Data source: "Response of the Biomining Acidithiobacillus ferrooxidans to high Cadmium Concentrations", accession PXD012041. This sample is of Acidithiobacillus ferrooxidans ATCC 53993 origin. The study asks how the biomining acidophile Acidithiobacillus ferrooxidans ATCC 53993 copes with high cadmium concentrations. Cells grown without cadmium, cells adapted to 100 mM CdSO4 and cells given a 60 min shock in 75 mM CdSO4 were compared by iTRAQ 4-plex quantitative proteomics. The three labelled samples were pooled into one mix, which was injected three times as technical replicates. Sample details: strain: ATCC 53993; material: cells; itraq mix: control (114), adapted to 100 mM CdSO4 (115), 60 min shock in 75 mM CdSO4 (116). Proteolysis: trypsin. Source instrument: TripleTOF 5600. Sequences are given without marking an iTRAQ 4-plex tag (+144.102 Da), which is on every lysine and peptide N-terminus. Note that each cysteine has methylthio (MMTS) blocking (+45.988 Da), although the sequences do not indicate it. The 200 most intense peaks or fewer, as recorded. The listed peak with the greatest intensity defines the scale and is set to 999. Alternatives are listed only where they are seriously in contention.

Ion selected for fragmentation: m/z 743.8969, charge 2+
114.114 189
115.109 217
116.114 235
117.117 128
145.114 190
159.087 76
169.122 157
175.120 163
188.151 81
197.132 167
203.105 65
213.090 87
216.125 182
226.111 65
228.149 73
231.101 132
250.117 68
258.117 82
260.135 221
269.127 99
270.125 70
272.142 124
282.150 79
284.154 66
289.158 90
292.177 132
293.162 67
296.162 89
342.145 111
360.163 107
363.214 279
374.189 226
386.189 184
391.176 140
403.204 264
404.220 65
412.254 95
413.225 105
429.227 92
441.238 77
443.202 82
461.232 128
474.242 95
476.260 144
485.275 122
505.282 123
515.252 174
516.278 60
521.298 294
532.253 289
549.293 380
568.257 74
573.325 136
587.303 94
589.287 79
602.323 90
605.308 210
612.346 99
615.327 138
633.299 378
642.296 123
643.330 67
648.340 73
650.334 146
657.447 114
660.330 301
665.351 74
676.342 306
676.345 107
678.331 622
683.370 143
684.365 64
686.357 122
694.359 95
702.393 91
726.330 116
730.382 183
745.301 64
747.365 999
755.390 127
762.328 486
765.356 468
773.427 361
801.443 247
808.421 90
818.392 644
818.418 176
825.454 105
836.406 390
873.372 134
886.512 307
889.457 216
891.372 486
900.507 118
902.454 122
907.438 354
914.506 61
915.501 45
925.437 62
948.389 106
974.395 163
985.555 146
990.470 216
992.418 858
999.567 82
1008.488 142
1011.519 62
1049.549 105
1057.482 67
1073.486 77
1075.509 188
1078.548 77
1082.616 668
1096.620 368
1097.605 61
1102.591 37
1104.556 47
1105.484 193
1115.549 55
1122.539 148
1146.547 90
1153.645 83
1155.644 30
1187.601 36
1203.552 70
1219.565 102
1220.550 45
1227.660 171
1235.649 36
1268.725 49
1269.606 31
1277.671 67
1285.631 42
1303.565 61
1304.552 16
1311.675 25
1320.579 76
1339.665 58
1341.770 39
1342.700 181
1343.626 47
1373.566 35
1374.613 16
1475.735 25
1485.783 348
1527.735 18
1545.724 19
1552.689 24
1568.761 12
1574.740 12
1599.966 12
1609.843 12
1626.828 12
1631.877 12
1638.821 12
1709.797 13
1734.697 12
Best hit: DMPVVVEGLVER
Certainty: strong
Other candidates: nothing close
Mods: only the fixed ones; Molecular formula: C62[13C]3H111N16[15N]O20S; Calculated mass: 1485.7983 Da; Mass error: -12.8 ppm; Bond coverage: 7 of 11; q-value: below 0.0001; Measured neutral mass: 1485.779 Da; Stretches of unproven order: V6-E7, G8-E11
Peaks accounted for:
  175.120 y(1)
  573.325 y(5)
  801.443 y(7)
  900.507 y(8)
  999.567 y(9)
  1096.620 y(10)
  1227.660 y(11)
  260.135 b(1)
  391.176 b(2)
  587.303 b(4)
  686.357 b(5)
  684.365 y(6)-H2O
  114.114 reporter
  115.109 reporter
  116.114 reporter
  117.117 reporter